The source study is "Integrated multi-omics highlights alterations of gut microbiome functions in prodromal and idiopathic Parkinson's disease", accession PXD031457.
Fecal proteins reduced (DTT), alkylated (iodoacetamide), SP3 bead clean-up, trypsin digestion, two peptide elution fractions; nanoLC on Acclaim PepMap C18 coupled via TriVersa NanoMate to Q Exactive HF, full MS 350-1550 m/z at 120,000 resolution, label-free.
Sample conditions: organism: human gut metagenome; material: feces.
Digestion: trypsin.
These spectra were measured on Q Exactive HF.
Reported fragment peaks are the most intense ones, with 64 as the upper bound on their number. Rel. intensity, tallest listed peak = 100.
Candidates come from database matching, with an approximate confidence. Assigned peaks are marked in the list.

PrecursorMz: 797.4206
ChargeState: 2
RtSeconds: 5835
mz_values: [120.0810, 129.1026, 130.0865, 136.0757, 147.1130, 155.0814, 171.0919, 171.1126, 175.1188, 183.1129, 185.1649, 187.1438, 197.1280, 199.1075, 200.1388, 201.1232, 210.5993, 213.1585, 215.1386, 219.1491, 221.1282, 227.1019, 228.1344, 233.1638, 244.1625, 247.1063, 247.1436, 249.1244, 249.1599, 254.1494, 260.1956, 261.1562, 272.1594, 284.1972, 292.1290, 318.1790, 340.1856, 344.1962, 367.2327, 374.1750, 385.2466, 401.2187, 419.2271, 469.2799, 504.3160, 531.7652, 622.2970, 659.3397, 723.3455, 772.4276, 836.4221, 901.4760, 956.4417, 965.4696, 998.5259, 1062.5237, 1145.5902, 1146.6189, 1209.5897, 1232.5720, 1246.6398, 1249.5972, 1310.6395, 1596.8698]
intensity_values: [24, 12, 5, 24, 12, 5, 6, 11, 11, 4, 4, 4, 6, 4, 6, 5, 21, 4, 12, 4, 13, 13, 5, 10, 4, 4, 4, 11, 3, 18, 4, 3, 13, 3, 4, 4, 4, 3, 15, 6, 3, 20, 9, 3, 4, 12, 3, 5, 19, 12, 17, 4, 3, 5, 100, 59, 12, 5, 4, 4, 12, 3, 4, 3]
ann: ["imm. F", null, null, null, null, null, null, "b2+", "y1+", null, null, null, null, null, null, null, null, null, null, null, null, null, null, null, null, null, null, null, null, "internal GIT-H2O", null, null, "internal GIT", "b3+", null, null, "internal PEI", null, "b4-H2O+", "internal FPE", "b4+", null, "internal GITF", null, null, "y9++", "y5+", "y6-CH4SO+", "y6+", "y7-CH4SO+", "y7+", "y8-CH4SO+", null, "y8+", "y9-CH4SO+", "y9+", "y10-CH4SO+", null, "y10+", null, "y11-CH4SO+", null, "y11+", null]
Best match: LGITFPEITAM[Oxidation]QTR (confidence 99%)
PTMs: oxidation on M11
Elemental formula: C70H116N18O22S
Cleavages seen: 9 of 13